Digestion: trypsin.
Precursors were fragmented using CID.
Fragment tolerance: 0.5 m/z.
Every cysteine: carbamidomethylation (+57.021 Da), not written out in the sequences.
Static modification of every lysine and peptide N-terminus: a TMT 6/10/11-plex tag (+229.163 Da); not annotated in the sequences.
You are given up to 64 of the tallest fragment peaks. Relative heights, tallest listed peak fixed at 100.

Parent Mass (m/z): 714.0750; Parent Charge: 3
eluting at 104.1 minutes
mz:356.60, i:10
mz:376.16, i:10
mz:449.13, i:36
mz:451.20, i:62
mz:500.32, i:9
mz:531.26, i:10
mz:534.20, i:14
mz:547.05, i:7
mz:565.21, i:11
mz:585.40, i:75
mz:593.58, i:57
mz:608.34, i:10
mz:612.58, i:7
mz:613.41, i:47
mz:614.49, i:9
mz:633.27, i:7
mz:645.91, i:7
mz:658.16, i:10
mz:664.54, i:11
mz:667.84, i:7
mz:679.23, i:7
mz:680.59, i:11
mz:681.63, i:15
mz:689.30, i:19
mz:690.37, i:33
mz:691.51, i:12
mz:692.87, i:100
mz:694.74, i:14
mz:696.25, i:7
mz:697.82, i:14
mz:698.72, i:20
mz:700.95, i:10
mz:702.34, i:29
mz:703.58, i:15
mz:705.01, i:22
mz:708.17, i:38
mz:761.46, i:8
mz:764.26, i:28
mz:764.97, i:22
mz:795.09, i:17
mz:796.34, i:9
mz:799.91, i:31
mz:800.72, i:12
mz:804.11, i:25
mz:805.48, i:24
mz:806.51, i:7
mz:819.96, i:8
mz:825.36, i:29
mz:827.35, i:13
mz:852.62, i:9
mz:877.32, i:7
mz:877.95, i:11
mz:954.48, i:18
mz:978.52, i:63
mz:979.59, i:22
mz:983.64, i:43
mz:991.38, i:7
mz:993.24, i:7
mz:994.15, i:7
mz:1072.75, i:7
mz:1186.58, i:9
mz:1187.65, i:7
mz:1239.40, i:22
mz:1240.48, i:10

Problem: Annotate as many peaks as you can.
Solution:
534.20 y4
633.27 y5
690.37 y6
827.35 y7
1072.75 y10
565.21 y11++
1186.58 y12
593.58 y12++
658.16 y13++
764.26 y15++
500.32 b3
613.41 b4
825.36 b6
954.48 b7
585.40 b10++
804.11 b15++
877.95 b16++
983.64 b18++
795.09 b15-H2O++
708.17 p-H2O+++
614.49 b4 13C
691.51 y6 13C
1187.65 y12 13C

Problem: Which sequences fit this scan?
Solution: AAQLVLEGGTGSHGVFLVR (confidence 0.99)

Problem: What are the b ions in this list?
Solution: b3, b4, b6, b7, b10, b15, b16 and b18.